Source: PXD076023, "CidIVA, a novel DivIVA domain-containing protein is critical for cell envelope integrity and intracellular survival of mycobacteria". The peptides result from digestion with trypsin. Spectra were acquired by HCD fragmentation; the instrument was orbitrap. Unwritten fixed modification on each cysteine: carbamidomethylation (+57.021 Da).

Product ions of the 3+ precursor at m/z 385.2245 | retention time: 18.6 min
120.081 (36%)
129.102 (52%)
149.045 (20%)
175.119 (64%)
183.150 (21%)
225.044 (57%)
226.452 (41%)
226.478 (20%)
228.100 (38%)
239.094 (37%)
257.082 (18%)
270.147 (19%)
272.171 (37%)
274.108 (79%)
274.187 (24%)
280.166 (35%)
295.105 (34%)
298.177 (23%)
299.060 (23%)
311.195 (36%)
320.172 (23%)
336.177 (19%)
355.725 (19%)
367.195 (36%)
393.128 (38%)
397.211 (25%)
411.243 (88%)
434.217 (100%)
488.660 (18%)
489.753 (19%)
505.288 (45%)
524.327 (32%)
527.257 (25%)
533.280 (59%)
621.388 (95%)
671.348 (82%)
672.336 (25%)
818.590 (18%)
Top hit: RYNVPIHVR (0.99)
PTMs: none
Chemical formula: C52H84N18O12
Error: +0.1 ppm
Matched intensity: 38%
Bonds covered: 7 of 8
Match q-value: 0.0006
Observed mass: 1152.652 Da
Order taken from the database: R1-Y2
Annotation: b3 at 434.22, y5 at 621.39, y3 at 411.24, y1 at 175.12, b4 at 533.28, a4 at 505.29, y5^2+ at 311.20, y4 at 524.33, y2 at 274.19, b2 at 320.17